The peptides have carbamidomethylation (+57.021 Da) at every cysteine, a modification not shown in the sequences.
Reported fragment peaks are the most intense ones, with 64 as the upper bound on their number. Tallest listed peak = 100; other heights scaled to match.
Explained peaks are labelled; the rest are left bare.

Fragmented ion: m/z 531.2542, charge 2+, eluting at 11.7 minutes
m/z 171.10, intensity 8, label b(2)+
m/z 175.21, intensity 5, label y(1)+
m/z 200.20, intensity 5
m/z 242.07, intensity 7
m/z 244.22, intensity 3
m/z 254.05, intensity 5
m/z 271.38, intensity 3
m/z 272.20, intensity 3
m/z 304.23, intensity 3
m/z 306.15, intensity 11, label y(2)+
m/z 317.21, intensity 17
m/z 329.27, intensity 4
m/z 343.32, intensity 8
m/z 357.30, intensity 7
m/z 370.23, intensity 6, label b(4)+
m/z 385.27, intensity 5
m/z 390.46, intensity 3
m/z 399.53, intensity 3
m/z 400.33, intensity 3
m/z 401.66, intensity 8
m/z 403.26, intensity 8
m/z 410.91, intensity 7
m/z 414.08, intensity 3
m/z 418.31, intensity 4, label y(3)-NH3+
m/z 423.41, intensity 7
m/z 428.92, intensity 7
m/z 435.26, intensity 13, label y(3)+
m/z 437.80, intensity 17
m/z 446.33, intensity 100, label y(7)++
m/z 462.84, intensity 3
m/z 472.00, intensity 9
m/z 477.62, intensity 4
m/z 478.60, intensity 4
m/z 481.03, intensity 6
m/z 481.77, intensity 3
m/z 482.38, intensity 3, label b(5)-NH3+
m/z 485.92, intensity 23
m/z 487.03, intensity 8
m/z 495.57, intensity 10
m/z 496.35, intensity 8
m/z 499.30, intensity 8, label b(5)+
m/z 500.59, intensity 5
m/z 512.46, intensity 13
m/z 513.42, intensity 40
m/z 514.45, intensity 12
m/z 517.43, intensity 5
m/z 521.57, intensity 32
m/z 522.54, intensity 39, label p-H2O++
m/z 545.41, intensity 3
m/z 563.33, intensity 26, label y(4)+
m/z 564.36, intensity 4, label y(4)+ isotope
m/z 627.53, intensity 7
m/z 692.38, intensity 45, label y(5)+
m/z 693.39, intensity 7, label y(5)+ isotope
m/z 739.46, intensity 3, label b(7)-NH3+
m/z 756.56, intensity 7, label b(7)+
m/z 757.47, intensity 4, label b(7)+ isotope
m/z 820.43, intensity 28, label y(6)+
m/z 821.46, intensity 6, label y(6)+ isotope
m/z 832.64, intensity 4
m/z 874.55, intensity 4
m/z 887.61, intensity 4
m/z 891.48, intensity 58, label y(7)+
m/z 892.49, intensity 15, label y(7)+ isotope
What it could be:
* AVAQEQEMR - 0.99
PTMs: none; Chemical formula: C42H72N14O16S; Calculated mass: 1060.4971 Da; Matched intensity: 54%; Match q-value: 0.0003; Species: Bacillus subtilis; Neutral mass: 1060.494 Da; Residues whose order the peaks leave open: A1-V2

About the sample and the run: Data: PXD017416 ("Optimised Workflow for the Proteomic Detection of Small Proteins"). This sample is of Bacillus subtilis subsp. subtilis str. 168 origin. Digestion: trypsin. Fragmentation | CID. Fragment m/z values are accurate only to about 0.5.